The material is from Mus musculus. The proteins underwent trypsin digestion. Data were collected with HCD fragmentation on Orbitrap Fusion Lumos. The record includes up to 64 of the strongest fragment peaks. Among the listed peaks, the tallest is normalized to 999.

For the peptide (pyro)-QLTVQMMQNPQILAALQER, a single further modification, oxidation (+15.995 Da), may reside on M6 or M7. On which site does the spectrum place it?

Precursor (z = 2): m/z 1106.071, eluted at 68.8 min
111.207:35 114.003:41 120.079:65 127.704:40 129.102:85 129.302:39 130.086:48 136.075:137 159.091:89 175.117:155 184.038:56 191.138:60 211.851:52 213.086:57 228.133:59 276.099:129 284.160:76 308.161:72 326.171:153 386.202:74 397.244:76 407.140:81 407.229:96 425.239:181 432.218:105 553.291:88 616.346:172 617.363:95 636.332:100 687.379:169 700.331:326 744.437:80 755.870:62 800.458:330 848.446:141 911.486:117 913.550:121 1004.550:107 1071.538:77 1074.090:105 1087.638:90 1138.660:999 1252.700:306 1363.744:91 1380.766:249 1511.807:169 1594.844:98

On the basis of b6 at 700.331 and y13 at 1511.807, the site that fits is M6, not M7. The location is M6: (pyro)-QLTVQM(ox)MQNPQILAALQER.

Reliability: firm, 98%
Fragment assignments: 1138.660 y10 | 800.458 y7 | 700.331 b6 | 1252.700 y11 | 1380.766 y12 | 425.239 b4 | 616.346 y5 | 687.379 y6 | 1511.807 y13 | 175.117 y1 | 326.171 b3 | 276.099 QM(ox) internal | 913.550 y8 | 432.218 y3 | 636.332 b6-CH4SO | 1594.844 y14-CH4SO | 407.229 b4-H2O | 1363.744 y12-NH3 | 553.291 b5 | 407.140 QM(ox)M internal | 397.244 a4 | 308.161 b3-H2O | 228.133 VQ internal